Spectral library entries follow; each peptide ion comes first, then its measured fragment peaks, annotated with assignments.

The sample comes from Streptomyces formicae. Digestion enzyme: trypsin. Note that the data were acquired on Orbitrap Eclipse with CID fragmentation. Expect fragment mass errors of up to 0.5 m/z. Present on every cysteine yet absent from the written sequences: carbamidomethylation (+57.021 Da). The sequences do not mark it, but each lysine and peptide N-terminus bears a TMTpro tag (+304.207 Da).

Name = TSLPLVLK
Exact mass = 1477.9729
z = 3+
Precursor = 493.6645
#	m/z	I(rel)	Ion
1	458.3	999	b6++
2	451.3	662	y1
3	514.8	624	b7++
4	564.4	384	y2
5	458.8	320
6	515.4	201
7	408.8	126	b5++
8	816.5	109	b5
9	437.3	101	y5++
10	565.4	93
11	453.6	73
12	452.2	70	y1 isotope
13	606.4	64	b3
14	332.2	57	y3++
15	663.5	50	y3
16	352.2	47	b4++
17	915.6	45	b6
18	444.8	43
19	484.7	39
20	817.5	32	b5 isotope
21	459.3	31
22	457.8	29
23	450.3	28
24	444.3	28
25	409.2	27
26	388.3	24
27	321.1	24
28	282.6	23	y2++
29	437.8	20
30	514.3	19
31	352.7	18
32	332.7	17
33	664.5	17	y3 isotope
34	563.3	17
35	433.2	15
36	484.2	14
37	665.4	14
38	469.9	13
39	507.5	12
40	213.1	12
41	564.8	12
42	405.3	11
43	916.7	11	b6 isotope
44	453.0	11
45	516.0	10
Confidence in the match: 0.99

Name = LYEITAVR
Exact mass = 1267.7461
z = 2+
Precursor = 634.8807
#	m/z	I(rel)	Ion
1	1111.6	999
2	1108.6	842
3	1112.6	669
4	1113.6	574
5	851.5	513	y7
6	710.4	484	b3
7	559.3	413	y5
8	1094.6	379	b7
9	1114.6	360
10	1109.6	343
11	453.8	331
12	1110.6	327
13	625.9	277	precursor-H2O++
14	489.2	228
15	418.3	218	b1
16	612.9	217
17	995.6	216	b6
18	1107.6	180
19	823.4	153	b4
20	924.4	140	b5
21	1039.6	132
22	581.3	127	b2
23	390.2	109	a1
24	462.7	99
25	1139.5	95
26	852.4	88	y7 isotope
27	1112.0	85
28	977.6	70	b6-H2O
29	446.3	69	y4
30	1095.7	61
31	1037.6	53
32	1108.3	52
33	613.7	49
34	964.4	46
35	305.1	46
36	1115.5	46
37	688.5	43	y6
38	257.1	40	y2-NH3
39	582.8	40
40	1137.5	38
41	597.8	38
42	1142.6	38
43	417.9	34
44	412.2	32
45	1141.7	32
46	735.4	31
47	345.1	31	y3
48	603.8	31
49	1140.5	31
50	619.8	30
51	906.5	28	b5-H2O
52	1109.3	28
53	489.7	27
54	559.9	27
55	475.3	26
56	1095.0	26
57	1096.6	25
58	593.5	24
59	711.5	24	b3 isotope
60	582.3	24	b2 isotope
61	560.3	24
62	328.3	23	y3-NH3
63	924.9	22
64	1091.6	22
Confidence in the match: 0.99

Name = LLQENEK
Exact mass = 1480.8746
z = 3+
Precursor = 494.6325
#	m/z	I(rel)	Ion
1	451.4	999	y1
2	483.1	833
3	516.3	654	b6++
4	649.4	593
5	659.5	459	b3
6	394.7	373	b4++
7	438.3	333
8	403.7	310
9	433.2	296
10	330.2	289	b3++
11	531.4	253	b2
12	806.5	214	y4-NH3
13	788.4	188	b4
14	347.7	171	y3++
15	550.4	155
16	677.3	155
17	580.4	142	y2
18	418.3	139	b1
19	516.9	137
20	439.2	119
21	452.3	117	y1 isotope
22	488.7	114	precursor-H2O+++
23	412.2	112	y4++
24	477.3	110
25	485.4	97
26	778.5	88
27	665.4	83
28	538.2	81
29	467.7	81
30	476.3	81	y5++
31	450.2	77
32	395.3	74
33	660.4	73	b3 isotope
34	485.8	63
35	403.1	61
36	468.3	60
37	507.8	58
38	694.3	58
39	211.1	50
40	244.0	49
41	385.3	47
42	330.7	46
43	489.2	45
44	388.3	43
45	807.4	43	y4-NH3 isotope
46	404.7	43
47	648.9	40
48	226.0	38
49	650.1	37
50	338.6	36
51	266.1	33
52	326.1	32
53	823.3	31
54	532.3	30	b2 isotope
55	348.4	28
56	373.2	28
57	186.1	28
58	339.1	28
59	517.4	27
60	394.2	27
61	281.6	27
62	194.6	27
63	562.3	26	y2-H2O
64	290.6	25
Confidence in the match: 0.99

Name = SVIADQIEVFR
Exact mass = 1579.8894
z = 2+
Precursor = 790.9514
#	m/z	I(rel)	Ion
1	1425.7	999
2	1420.7	664
3	1426.7	559
4	1423.7	520
5	1424.7	493
6	738.9	470
7	773.4	418
8	1090.5	416	y9
9	1422.7	376
10	1160.6	343	b8
11	604.4	330	b3
12	977.4	316	y8
13	774.4	315
14	1421.6	296
15	491.3	295	b2
16	675.4	284	b4
17	1189.6	250	y10
18	392.2	219	b1
19	421.2	188	y3
20	1419.8	185
21	1351.7	178
22	1259.7	178	b9
23	918.4	157	b6
24	906.5	150	y7
25	1406.6	134	b10
26	781.8	120	precursor-H2O++
27	1031.7	117	b7
28	1276.6	107
29	755.9	91
30	756.5	83
31	305.1	83	y2-NH3
32	782.1	80
33	755.1	79
34	516.3	73
35	473.3	73	b2-H2O
36	580.8	73
37	782.6	67
38	755.5	65
39	463.2	65	a2
40	1453.6	63
41	717.4	57
42	765.3	56
43	663.3	52	y5
44	764.5	52
45	1161.6	51	b8 isotope
46	1427.6	50
47	1454.6	50
48	550.4	49	y4
49	1348.7	49
50	1091.5	49	y9 isotope
51	1407.7	46
52	741.9	45
53	1349.7	44
54	739.5	42
55	374.2	41
56	1408.7	40
57	730.3	40
58	756.2	39
59	656.2	38
60	576.4	37	a3
61	1407.1	36
62	322.1	36	y2
63	1190.2	36
64	732.3	34
Confidence in the match: 0.99

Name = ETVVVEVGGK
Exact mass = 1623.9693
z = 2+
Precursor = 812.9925
#	m/z	I(rel)	Ion
1	1060.7	999	b7
2	1464.9	994
3	565.4	993	y3
4	793.5	922	y5
5	733.4	918	b4
6	892.5	875	y6
7	961.6	837	b6
8	664.5	686	y4
9	1191.8	640	y9
10	991.6	606	y7
11	634.4	598	b3
12	832.6	588	b5
13	1469.8	586
14	1467.9	545
15	786.6	531
16	1468.9	520
17	760.4	516
18	1470.9	501
19	804.0	418	precursor-H2O++
20	778.1	415
21	434.2	385	b1
22	1117.7	377	b8
23	508.3	352	y2
24	1463.8	297
25	795.4	259
26	1465.8	257
27	777.6	256
28	535.3	237	b2
29	1466.9	226
30	794.7	215	y5 isotope
31	616.5	205	b3-H2O
32	1090.7	186	y8
33	451.3	184	y1
34	715.4	181
35	1395.8	171
36	791.0	168
37	795.0	150
38	780.9	147
39	768.4	146
40	804.4	142
41	761.0	140
42	792.4	134
43	1192.8	133	y9 isotope
44	782.1	129
45	734.3	125	b4 isotope
46	962.5	118	b6 isotope
47	802.0	116
48	1174.6	113	b9
49	788.7	108
50	1393.8	107
51	777.2	102
52	767.9	102
53	1392.8	97
54	893.5	89	y6 isotope
55	676.1	85
56	566.4	82	y3 isotope
57	665.4	76	y4 isotope
58	992.5	73	y7 isotope
59	1118.5	72	b8 isotope
60	1320.9	71
61	820.6	69
62	822.2	65
63	859.0	62
64	933.6	62	a6
Confidence in the match: 0.99